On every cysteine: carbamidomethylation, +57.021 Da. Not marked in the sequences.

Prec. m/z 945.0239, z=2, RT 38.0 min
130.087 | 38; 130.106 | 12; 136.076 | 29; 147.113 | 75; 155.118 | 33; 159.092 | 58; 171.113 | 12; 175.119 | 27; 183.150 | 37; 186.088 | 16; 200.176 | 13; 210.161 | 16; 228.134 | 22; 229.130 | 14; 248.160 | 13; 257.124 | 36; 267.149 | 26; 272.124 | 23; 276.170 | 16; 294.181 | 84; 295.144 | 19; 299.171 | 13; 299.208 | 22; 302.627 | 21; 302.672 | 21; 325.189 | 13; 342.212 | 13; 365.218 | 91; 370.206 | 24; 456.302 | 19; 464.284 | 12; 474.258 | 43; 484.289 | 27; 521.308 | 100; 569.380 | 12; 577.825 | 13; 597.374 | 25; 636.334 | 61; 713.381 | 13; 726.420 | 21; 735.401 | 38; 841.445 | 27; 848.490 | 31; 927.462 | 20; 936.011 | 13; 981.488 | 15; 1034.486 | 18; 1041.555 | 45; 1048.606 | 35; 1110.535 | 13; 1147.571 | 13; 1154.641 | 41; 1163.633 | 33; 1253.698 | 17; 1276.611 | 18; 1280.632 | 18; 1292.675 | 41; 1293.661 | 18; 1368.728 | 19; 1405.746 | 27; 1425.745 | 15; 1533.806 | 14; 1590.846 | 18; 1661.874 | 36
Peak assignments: {"147.11": "y1+", "294.18": "y2+", "365.22": "y3+", "464.28": "y4+", "521.31": "y5+", "636.33": "y6+", "735.40": "y7+", "848.49": "y8+", "1048.61": "y10+", "1163.63": "y11+", "1292.68": "y12+", "1405.75": "y13+", "1533.81": "y15+", "1590.85": "y16+", "1661.87": "y17+", "299.21": "b3+", "484.29": "b6+", "597.37": "b7+", "726.42": "b8+", "841.45": "b9+", "1041.56": "b11+", "1154.64": "b12+", "577.83": "b12++", "1253.70": "b13+", "1368.73": "b14+", "1425.75": "b15+", "713.38": "b15++", "130.09": "y1-NH3+", "276.17": "y2-H2O+", "210.16": "b2-H2O+", "200.18": "a2+", "569.38": "a7+", "936.01": "precursor-H2O++", "171.11": "VA internal", "186.09": "AGG internal", "228.13": "VAG internal", "257.12": "AGGA internal", "272.12": "VDG internal", "299.17": "GGAL internal"}
Peptide candidates:
1. KVAGGALEDSLLVDGVAFK, very strong, 99%
Modified residues: none; Formula: C85H141N21O27; Error: +1.4 ppm; Intensity explained: 69%; Cleavages seen: 15 of 18; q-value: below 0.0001; Organism: Echinococcus multilocularis; Precursor neutral mass: 1888.033 Da; Order not shown by the fragments: K1-V2, G5-A6, S10-L11
Apparently also in the isolation window: FFWEGLESEYKPETK (2+), giving y2+ 248.16, b2+ 295.14, y4+ 474.26, y8+ 981.49, y9+ 1110.54, y11+ 1280.63

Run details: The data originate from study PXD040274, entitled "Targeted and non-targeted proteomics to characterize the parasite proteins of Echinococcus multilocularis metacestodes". organism=Echinococcus multilocularis. The digest was prepared with trypsin. The experiment used HCD for fragmentation.